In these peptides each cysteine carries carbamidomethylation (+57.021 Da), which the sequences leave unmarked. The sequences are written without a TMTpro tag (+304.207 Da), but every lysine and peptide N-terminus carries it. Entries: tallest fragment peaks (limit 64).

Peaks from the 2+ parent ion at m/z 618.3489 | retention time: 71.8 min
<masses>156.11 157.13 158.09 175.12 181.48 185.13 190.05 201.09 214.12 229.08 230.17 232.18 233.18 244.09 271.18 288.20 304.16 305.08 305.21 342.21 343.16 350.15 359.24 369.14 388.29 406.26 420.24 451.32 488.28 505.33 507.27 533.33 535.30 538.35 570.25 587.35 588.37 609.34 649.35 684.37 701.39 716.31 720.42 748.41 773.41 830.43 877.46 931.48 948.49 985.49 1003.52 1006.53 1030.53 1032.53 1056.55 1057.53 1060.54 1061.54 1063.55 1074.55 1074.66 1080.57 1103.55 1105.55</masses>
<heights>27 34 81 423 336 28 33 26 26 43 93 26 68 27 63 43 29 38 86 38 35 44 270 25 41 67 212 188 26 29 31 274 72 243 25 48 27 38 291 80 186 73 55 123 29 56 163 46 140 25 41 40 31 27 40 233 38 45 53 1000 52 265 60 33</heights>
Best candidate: TENVEALR, probability 99%
Modifications: only the fixed ones; Elemental formula: C46[13C]7H91N13[15N]2O18; Monoisotopic mass: 1234.6842 Da; Precursor mass error: -0.8 ppm; Matched intensity: 37%; Cleavages seen: 7 of 7; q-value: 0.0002; From protein: Cholesterol transporter ABCA5 (Abca5, Q8K448); Protein's organism: Mus musculus; Order not shown by the fragments: none
Assignments:
y1: 175.12
y2: 288.20
y3: 359.24
y4: 488.28
y5: 587.35
y6: 701.39
y7: 830.43
b1: 406.26
b2: 535.30
b3: 649.35
b4: 748.41
b5: 877.46
b6: 948.49
y1-NH3: 158.09
y2-NH3: 271.18
y3-NH3: 342.21
y6-NH3: 684.37
a4: 720.42
precursor-H2O^2+: 609.34
int. ENV: 343.16
tag ion: 305.21

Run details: The study covers Homo sapiens and Mus musculus. The sample: run type: fraction series; material: hippocampus; tmt channels: wild type and Crbn knockout mice (4 each); fraction: 10. The peptides result from digestion with trypsin. Spectra were acquired by HCD fragmentation; the instrument was Orbitrap Eclipse.